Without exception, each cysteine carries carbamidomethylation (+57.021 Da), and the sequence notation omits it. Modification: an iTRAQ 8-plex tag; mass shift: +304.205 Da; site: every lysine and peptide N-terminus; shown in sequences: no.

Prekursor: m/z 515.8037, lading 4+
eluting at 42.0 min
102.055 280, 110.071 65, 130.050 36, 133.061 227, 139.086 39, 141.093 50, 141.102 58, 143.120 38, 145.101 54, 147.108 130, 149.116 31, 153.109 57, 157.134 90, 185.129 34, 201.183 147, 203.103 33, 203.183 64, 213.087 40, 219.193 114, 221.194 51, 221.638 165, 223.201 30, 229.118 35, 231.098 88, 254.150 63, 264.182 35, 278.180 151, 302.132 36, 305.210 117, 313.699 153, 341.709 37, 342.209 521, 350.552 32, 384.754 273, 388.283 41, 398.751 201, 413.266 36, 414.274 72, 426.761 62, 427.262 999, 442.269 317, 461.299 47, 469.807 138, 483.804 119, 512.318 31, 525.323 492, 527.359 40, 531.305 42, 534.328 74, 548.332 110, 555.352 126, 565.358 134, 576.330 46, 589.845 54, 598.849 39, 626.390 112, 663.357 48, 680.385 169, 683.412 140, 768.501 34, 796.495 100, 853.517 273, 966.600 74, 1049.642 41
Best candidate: HLAGLGLTEAIDKN
Certainty: firm, 99%
Mods: only the fixed ones
Elemental formula: C77[13C]14H154N24[15N]2O27
Monoisotopic mass: 2059.1887 Da
Share of listed intensity explained: 77%
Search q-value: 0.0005
Peak identities: 133.061 -> y1 +N, 565.358 -> y2 +K, 680.385 -> y3 +D, 442.269 -> b1 +H, 221.638 -> b1(2+), 555.352 -> b2 +L, 278.180 -> b2(2+), 626.390 -> b3 +A, 313.699 -> b3(2+), 683.412 -> b4 +G, 342.209 -> b4(2+), 796.495 -> b5 +L, 398.751 -> b5(2+), 853.517 -> b6 +G, 427.262 -> b6(2+), 966.600 -> b7 +L, 483.804 -> b7(2+), 534.328 -> b8(2+) +T, 598.849 -> b9(2+) +E, 548.332 -> y2-NH3, 663.357 -> y3-NH3, 1049.642 -> b8-H2O, 525.323 -> b8-H2O(2+), 589.845 -> b9-H2O(2+), 414.274 -> a1, 527.359 -> a2, 768.501 -> a5, 157.134 -> int LA-CO, 185.129 -> int LA, 203.103 -> int TE-CO, 213.087 -> int TE-H2O, 229.118 -> int ID, 231.098 -> int TE, 302.132 -> int TEA, 102.055 -> Imm-E, 110.071 -> Imm-H, 305.210 -> whole tag

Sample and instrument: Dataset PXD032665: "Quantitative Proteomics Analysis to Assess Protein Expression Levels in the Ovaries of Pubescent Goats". The analysed material came from Capra hircus. The peptides result from digestion with trypsin. Instrument used: Q Exactive HF.